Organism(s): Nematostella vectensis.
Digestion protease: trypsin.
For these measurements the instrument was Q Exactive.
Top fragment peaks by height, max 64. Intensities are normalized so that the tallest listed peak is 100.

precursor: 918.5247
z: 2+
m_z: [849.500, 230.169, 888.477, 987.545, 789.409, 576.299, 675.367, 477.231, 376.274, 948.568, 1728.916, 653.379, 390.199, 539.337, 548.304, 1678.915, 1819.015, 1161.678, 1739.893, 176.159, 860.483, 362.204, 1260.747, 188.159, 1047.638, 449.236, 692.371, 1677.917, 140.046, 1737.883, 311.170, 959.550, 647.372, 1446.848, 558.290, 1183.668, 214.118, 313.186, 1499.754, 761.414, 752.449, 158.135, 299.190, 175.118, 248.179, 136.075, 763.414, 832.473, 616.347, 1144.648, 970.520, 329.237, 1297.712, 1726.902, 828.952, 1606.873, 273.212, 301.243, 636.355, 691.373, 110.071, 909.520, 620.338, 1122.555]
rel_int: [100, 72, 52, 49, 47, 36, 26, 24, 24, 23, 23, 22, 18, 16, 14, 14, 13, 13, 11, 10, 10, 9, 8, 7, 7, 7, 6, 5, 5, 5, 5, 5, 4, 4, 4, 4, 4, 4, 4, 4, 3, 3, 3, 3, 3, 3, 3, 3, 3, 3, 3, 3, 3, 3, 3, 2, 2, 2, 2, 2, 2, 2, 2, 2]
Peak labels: 376.27 = y1 +K[TMT6plex], 539.34 = y2 +Y, 653.38 = y3 +N, 752.45 = y4 +V, 849.50 = y5 +P, 948.57 = y6 +V, 1047.64 = y7 +V, 1161.68 = y8 +N, 1260.75 = y9 +V, 1446.85 = y11 +SV, 390.20 = b1 +[TMT6plex]-C[Carbamidomethyl], 477.23 = b2 +S, 576.30 = b3 +V, 675.37 = b4 +V, 789.41 = b5 +N, 888.48 = b6 +V, 987.55 = b7 +V, 1183.67 = b9 +PV, 1297.71 = b10 +N, 636.36 = y3-NH3, 832.47 = y5-NH3, 1144.65 = y8-NH3, 558.29 = b3-H2O, 970.52 = b7-NH3, 362.20 = a1, 449.24 = a2, 548.30 = a3, 647.37 = a4, 761.41 = a5, 860.48 = a6, 959.55 = a7, 909.52 = precursor-H2O^2, 214.12 = internal-VN, 311.17 = internal-PVN, 313.19 = internal-VVN, 136.08 = immonium Y, 230.17 = cleaved tag
Peptide call: [TMT6plex]-C[Carbamidomethyl]SVVNVVPVNYK[TMT6plex]
Match probability: 99%
Elemental formula: C77[13C]8H140N18[15N]2O22S
Theoretical neutral mass: 1835.0381 Da
Intensity explained: 81%
Measured neutral mass: 1835.035 Da
Residues the ladder does not order: none